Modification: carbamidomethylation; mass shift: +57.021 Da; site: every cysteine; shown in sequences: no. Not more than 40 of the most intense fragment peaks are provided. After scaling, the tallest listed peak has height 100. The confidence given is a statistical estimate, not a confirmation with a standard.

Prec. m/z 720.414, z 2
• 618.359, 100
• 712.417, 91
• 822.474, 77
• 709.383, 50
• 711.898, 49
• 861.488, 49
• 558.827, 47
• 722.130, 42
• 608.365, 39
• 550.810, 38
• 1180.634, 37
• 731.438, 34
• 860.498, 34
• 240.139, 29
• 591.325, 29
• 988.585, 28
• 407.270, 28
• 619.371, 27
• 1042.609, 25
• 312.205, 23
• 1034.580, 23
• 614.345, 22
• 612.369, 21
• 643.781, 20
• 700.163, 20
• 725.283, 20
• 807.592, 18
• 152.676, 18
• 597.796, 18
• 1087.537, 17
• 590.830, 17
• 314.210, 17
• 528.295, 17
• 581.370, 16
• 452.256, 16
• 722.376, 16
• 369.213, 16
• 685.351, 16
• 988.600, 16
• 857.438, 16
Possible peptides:
1. (pyro)-QLVQKELPNFLK, 99%
PTMs: cyclisation to pyroglutamate on the N-terminus
Chemical formula: C68H110N16O18
Calculated mass: 1438.8184 Da
Explained intensity: 45%
Bonds covered: 8 of 11
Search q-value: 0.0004
Source protein: Protein S100-A9 (S100A9, P28783)
Residues the ladder does not order: Q1-L2, P8-N9, L11-K12
Peak identities:
y(3): 407.27
y(5): 618.36
y(6): 731.44
y(7): 860.50
y(8): 988.59
y(9)²⁺: 558.83
y(10)²⁺: 608.37
b(4): 452.26
b(6): 709.38
b(7): 822.47
b(10): 1180.63
b(10)²⁺: 590.83
prec-NH3²⁺: 711.90

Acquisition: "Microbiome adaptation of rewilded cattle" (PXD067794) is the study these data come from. Organism(s): Bos taurus. The sample was digested using trypsin. The measurements were made on timsTOF Pro.